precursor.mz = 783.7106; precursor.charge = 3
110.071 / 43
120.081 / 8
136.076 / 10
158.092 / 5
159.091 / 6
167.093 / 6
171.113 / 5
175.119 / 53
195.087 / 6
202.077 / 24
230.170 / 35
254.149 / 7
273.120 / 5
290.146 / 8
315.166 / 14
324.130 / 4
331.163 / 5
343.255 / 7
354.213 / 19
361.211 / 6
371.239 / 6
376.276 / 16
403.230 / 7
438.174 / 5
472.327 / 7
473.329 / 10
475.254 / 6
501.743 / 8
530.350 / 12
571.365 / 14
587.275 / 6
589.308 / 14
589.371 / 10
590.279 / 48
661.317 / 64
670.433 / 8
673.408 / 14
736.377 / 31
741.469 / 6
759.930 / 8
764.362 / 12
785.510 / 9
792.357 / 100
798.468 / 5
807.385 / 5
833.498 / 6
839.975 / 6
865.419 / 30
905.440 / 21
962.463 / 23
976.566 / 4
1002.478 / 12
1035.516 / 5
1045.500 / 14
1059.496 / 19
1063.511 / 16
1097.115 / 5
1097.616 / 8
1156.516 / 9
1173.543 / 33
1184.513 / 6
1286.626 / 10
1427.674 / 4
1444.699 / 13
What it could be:
1) [TMT6plex]-MNDAMIGTINGHEFWIDR (0.90)
Molecular formula: C100[13C]4H158N27[15N]O30S2
Calculated monoisotopic mass: 2348.1245 Da
Bond coverage: 17 of 17
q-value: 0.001
From protein: DUF779 domain-containing protein (EU348_04175, A0A411DJ48)
Order not fixed by the main ion series: none
Annotated peaks:
175.119 → y_1+
290.146 → y_2+
403.230 → y_3+
589.308 → y_4+
736.377 → y_5+
865.419 → y_6+
1002.478 → y_7+
501.743 → y_7++
1059.496 → y_8+
1173.543 → y_9+
587.275 → y_9++
1286.626 → y_10+
1444.699 → y_12+
361.211 → b_1+
475.254 → b_2+
590.279 → b_3+
661.317 → b_4+
792.357 → b_5+
905.440 → b_6+
962.463 → b_7+
1063.511 → b_8+
807.385 → b_13++
158.092 → y_1-NH3+
273.120 → y_2-NH3+
1156.516 → y_9-NH3+
1427.674 → y_12-NH3+
1045.500 → b_8-H2O+
764.362 → a_5+
1035.516 → a_8+
167.093 → int(GH-CO)
171.113 → int(IG)
195.087 → int(GH)
324.130 → int(GHE)
438.174 → int(NGHE)
110.071 → Imm-H
120.081 → Imm-F
159.091 → Imm-W
230.170 → whole tag

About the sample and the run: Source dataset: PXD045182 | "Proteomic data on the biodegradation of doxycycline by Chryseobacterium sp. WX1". Source organism: Chryseobacterium sp. P567. Experimental condition: strain: WX1; material: cells; time: 24 h; medium: doxycycline degradation medium. Digested with trypsin. The mass spectrometer used was Orbitrap Exploris 480, with HCD as the fragmentation method.